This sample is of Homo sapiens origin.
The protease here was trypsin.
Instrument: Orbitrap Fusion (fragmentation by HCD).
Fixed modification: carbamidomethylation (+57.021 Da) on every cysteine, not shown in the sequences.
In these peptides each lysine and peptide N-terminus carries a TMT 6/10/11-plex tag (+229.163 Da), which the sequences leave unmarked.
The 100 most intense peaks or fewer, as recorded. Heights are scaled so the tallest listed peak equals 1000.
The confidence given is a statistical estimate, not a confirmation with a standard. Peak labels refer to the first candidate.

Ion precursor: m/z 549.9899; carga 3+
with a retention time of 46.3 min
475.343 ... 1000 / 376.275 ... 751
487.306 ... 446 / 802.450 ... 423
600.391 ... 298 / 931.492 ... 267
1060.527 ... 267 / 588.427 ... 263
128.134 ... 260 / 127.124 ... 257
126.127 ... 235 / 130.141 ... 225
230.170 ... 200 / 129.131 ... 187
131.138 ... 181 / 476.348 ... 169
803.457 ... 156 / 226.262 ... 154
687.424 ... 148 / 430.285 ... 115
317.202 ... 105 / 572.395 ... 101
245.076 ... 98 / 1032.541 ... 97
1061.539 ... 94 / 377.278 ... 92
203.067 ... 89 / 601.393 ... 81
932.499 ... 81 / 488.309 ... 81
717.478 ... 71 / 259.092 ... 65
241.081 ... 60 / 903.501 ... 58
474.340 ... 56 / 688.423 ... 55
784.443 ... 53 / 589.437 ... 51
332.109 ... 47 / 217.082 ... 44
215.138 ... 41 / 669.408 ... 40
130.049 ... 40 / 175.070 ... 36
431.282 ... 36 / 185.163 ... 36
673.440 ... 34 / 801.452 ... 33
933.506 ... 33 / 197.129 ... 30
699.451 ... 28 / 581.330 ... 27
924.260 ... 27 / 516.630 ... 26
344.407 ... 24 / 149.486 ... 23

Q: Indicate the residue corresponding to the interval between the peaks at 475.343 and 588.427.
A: The spacing of 113.084 matches leucine or isoleucine (L/I), whose residue mass is 113.084.

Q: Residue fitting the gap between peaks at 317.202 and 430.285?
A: The gap comes to 113.083. The residue that fits is leucine or isoleucine (L/I), residue mass 113.084.

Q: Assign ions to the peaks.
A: y2 at 475.343 | y1 at 376.275 | b3 at 487.306 | b6 at 802.450 | b4 at 600.391 | b7 at 931.492 | b8 at 1060.527 | y3 at 588.427 | reporter ion at 128.134 | reporter ion at 127.124 | reporter ion at 126.127 | reporter ion at 130.141 | whole tag at 230.170 | reporter ion at 129.131 | reporter ion at 131.138 | y2 M+1 at 476.348 | b6 M+1 at 803.457 | b5 at 687.424 | b2 at 430.285 | b1 at 317.202 | a4 at 572.395 | DE internal at 245.076 | a8 at 1032.541 | b8 M+1 at 1061.539 | y1 M+1 at 377.278 | SD internal at 203.067 | b4 M+1 at 601.393 | b7 M+1 at 932.499 | b3 M+1 at 488.309 | EE internal at 259.092 | EE-H2O internal at 241.081 | a7 at 903.501 | b5 M+1 at 688.423 | b6-H2O at 784.443 | SDE internal at 332.109 | DE-CO internal at 217.082 | b5-H2O at 669.408 | SD-CO internal at 175.070 | b7 M+2 at 933.506 | y8^2 at 581.330

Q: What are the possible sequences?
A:
#1 SLGLSDEEIVK - 0.99